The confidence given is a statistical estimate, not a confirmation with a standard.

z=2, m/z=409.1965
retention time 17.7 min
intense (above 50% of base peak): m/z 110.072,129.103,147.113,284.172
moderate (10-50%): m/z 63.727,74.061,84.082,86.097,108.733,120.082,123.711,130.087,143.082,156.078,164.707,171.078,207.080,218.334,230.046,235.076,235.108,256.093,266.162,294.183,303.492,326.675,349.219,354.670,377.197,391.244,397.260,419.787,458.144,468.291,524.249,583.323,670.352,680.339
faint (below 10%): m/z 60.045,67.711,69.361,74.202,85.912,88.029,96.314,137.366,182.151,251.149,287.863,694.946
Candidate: M(ox)SDAIHK 0.99
Modified residues: oxidation on M1; Chemical formula: C33H56N10O12S; Matched intensity: 54%; Cleavages seen: 6 of 6; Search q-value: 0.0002; Precursor neutral mass: 816.378 Da
Ions assigned: 147.113: y1; 284.172: y2; 129.103: y1-18; 110.072: imm. H; 84.082: imm. K-17; 130.087: y1-17; 266.162: y2-18; 326.675: y6-18(2+); 583.323: y5; 86.097: imm. L/I; 377.197: precursor-64(2+); 468.291: y4; 207.080: a2; 670.352: y6; 235.076: b2; 397.260: y3; 171.078: b2-64; 60.045: imm. S

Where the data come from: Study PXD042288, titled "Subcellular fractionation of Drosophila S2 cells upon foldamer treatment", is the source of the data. The sample derives from Drosophila melanogaster. The sample: material: cultured cells; medium: Schneider's Drosophila medium; time: 48 h. Enzymatic digestion was performed using trypsin. Instrument: Q Exactive HF; fragmentation: HCD.